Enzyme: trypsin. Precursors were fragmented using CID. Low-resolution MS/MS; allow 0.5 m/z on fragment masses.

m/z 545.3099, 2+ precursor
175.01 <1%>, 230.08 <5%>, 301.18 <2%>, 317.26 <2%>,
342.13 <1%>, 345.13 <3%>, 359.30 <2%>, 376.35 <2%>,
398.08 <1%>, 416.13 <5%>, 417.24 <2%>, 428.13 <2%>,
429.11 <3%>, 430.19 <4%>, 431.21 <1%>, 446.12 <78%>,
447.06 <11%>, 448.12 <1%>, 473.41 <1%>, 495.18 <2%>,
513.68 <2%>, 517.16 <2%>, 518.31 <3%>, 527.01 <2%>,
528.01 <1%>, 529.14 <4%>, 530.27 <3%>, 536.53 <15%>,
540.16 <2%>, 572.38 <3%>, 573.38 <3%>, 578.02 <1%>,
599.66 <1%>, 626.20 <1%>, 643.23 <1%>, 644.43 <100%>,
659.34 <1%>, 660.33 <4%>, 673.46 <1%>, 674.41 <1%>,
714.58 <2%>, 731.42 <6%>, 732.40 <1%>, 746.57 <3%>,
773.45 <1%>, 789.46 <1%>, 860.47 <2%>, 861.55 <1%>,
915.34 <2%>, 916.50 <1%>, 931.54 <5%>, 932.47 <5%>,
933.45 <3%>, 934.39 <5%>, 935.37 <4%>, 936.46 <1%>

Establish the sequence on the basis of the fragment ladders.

Neutral precursor mass: 1088.605 Da, from m/z 545.3099 at charge 2+.

The b ions, taken from the N-terminus, build up from a proton (1.007):
b1 317.26: +316.25 = S with the terminal +229.16
b2 416.13: +98.87 = V
b3 529.14: +113.01 = L/I
b4 644.43: +115.29 = D
b5 731.42: +86.99 = S
Subtracting water and the last b ion from MH+: 340.18 = a gap, not read here

Together the steps give (tmt)-SVLDS<gap 340.18>, with each open stretch written as its mass. Each L may be isoleucine.

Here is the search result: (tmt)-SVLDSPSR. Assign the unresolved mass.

PSR weighs 340.186, for the gap of 340.18.
The whole peptide comes to 1088.603 Da, against 1088.605 measured.

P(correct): 98%
Fragment matches:
317.26,b1+
416.13,b2+
417.24,b2+ isotope
428.13,y4-H2O+
429.11,y4-NH3+
446.12,y4+
447.06,y4+ isotope
529.14,b3+
536.53,precursor-H2O++
644.43,b4+
731.42,b5+
732.40,b5+ isotope